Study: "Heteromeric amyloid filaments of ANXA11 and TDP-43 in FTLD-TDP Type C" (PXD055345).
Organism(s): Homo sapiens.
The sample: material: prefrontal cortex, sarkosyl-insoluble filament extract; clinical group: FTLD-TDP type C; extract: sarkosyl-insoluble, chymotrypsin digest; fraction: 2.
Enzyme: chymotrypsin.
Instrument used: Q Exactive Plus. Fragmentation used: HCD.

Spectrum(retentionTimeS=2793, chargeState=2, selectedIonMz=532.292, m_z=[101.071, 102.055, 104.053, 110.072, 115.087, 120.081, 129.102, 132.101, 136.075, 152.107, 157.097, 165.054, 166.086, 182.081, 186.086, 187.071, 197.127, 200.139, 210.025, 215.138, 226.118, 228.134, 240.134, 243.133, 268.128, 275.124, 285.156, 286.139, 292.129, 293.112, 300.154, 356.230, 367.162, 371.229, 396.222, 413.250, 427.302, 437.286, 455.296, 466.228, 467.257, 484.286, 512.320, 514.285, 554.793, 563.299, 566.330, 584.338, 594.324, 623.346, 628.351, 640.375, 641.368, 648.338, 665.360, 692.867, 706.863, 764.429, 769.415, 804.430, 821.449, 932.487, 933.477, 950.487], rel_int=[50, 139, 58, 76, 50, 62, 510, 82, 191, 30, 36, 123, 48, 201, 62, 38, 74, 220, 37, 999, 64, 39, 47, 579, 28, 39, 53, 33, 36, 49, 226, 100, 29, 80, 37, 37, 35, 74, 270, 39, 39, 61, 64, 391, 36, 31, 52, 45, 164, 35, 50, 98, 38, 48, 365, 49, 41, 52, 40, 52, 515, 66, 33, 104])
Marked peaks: 215.138 a_2 | 243.133 b_2 | 821.449 y_8 | 129.102 int. GV-CO | 665.360 y_6 | 300.154 b_3 | 200.139 int. AK | 182.081 y_1 | 136.075 Imm-Y | 594.324 y_5 | 102.055 Imm-E | 950.487 y_9 | 356.230 int. GVAK | 932.487 y_9-H2O | 186.086 int. GQ | 285.156 int. VGQ | 804.430 y_8-NH3 | 764.429 y_7 | 101.071 Imm-Q | 293.112 y_2-NH3 | 648.338 y_6-NH3 | 466.228 y_4 | 228.134 int. GVA | 187.071 int. EG | 413.250 int. KVGQ | 292.129 y_2-H2O | 157.097 int. GV | 286.139 int. EGV | 367.162 y_3 | 268.128 int. EGV-H2O
Best hit: LEGVAKVGQY
Estimated confidence: firm
Modified residues: none
From protein: NADH dehydrogenase [ubiquinone] 1 alpha subcomplex subunit 11 (NDUFA11, Q86Y39)
Protein positions: 50-59
Order taken from the database: G8-Q9